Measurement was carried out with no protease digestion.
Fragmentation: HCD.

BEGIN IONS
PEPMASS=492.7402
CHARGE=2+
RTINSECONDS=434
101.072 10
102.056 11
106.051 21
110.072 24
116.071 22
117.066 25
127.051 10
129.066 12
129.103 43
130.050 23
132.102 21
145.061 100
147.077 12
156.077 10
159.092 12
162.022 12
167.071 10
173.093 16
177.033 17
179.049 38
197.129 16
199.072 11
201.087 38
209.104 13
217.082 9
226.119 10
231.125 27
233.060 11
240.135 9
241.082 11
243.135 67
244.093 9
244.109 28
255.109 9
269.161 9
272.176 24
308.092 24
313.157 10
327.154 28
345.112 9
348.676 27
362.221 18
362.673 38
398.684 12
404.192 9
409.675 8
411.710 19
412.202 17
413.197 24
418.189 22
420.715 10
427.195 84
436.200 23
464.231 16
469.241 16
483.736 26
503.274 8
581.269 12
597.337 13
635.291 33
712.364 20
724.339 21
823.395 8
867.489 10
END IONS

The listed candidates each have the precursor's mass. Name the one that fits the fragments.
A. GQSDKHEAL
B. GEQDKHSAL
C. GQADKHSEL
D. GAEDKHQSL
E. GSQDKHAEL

GSQDKHAEL, choice E.

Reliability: 99%
Peak assignments:
101.072,Q immonium
102.056,E immonium
110.072,H immonium
117.066,a2
127.051,b2-18
132.102,y1
145.061,b2
173.093,int(AE-28)
201.087,int(AE)
209.104,int(HA)
226.119,y4-18^2+
243.135,y2-18
244.093,int(QD)
255.109,b3-18
327.154,b6^2+
362.673,b7^2+
411.710,y7-18^2+
412.202,y7-17^2+
418.189,b8-18^2+
420.715,y7^2+
427.195,b8^2+
464.231,y8^2+
469.241,y4
483.736,prec-18^2+
597.337,y5
635.291,b6-18
712.364,y6
724.339,b7
823.395,y7-17